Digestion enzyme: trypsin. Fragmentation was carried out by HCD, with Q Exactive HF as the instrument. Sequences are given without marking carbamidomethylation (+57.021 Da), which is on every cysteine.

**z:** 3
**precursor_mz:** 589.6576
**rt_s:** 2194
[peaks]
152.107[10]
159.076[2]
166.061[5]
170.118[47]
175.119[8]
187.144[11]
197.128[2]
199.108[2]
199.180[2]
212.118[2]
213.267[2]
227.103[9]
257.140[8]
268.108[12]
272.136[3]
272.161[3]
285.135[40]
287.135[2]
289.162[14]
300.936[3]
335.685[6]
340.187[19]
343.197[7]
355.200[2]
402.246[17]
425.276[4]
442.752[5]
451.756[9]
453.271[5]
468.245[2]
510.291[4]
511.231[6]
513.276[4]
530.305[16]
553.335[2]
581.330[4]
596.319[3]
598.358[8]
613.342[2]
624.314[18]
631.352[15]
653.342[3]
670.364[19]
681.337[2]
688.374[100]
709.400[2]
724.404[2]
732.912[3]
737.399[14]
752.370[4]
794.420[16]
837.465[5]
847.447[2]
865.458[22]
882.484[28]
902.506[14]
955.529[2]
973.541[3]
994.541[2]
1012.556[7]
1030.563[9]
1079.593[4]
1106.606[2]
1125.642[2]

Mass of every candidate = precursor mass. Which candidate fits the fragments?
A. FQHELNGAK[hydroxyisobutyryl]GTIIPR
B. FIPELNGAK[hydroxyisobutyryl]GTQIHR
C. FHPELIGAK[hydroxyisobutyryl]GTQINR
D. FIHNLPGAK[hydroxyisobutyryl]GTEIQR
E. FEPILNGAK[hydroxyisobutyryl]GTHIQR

Best fit: C
Ion matches (b and y): 1 for A, 1 for B, 17 for C, 1 for D and 1 for E.

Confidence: 90%
Ion assignments:
175.119: y1
289.162: y2
402.246: y3
530.305: y4
631.352: y5
688.374: y6
902.506: y7
451.756: y7++
973.541: y8
1030.563: y9
285.135: b2
511.231: b4
624.314: b5
737.399: b6
794.420: b7
865.458: b8
1079.593: b9
272.136: y2-NH3
513.276: y4-NH3
613.342: y5-H2O
670.364: y6-H2O
335.685: y6-H2O++
442.752: y7-H2O++
955.529: y8-H2O
1012.556: y9-H2O
1125.642: y10-H2O
732.912: y13-H2O++
847.447: b8-H2O
257.140: a2
596.319: a5
709.400: a6
837.465: a8
159.076: int. GT
199.108: int. PE-CO
227.103: int. PE
272.161: int. K[hydroxyisobutyryl]G
287.135: int. GTQ
340.187: int. PEL
343.197: int. GAK[hydroxyisobutyryl]
453.271: int. PELI
510.291: int. PELIG
581.330: int. PELIGA